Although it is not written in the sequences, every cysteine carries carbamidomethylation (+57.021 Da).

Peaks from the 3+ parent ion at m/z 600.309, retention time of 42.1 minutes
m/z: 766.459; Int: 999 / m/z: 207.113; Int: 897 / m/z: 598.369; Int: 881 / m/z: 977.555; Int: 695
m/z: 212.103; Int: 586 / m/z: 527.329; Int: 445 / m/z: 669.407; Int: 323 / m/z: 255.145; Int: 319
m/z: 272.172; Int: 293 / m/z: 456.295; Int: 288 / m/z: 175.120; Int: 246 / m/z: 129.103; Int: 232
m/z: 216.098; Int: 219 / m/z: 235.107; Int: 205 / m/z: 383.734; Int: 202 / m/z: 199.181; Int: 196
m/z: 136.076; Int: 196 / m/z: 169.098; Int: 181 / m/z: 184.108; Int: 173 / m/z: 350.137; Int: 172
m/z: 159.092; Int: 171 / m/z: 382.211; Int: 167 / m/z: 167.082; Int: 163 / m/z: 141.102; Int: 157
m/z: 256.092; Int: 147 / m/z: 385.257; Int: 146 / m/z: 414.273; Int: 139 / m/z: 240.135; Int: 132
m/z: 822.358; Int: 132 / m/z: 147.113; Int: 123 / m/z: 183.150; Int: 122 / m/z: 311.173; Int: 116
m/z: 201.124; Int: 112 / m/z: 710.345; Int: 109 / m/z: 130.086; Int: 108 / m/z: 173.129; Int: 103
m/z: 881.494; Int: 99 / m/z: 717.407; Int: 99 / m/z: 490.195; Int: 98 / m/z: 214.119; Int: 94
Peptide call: SFDSASQVPNPAAAAIPR
Confidence: 99%
Mods: none
Formula: C78H123N23O26
Share of listed intensity explained: 79%
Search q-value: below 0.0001
Taxon: Homo sapiens
Labelled peaks: internal-PA-CO 141.102, internal-PA 169.098, y1 175.120, internal-PN-CO 184.108, a2 207.113, internal-PN 212.103, internal-AAA 214.119, internal-SQ 216.098, b2 235.107, internal-PAA 240.135, y2-NH3 255.145, y2 272.172, internal-VPN 311.173, b3 350.137, internal-PAAAA 382.211, y8++ 383.734, y3 385.257, y4 456.295, b5-H2O 490.195, y5 527.329, y6 598.369, y7 669.407, y8 766.459, b8 822.358, y10 977.555

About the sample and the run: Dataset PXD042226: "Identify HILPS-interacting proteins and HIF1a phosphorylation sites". This sample is of Homo sapiens origin. The study investigates how the hypoxia-induced long non-coding RNA HILPS promotes cell survival under hypoxia. Proteins bound to biotinylated sense HILPS RNA were compared with an antisense RNA control by pull-down and mass spectrometry. In a separate experiment, in vitro kinase reactions of recombinant GST-HIF1a with active PLK1 (T210D) or kinase-dead PLK1 (K82R) were analysed to map HIF1a phosphorylation sites. Experimental condition: material: in vitro kinase reaction (recombinant GST-HIF1a); treatment: kinase: PLK1 T210D (active). Enzyme used for proteolysis: trypsin. Mass spectrometer: Q Exactive. Fragmentation method: HCD.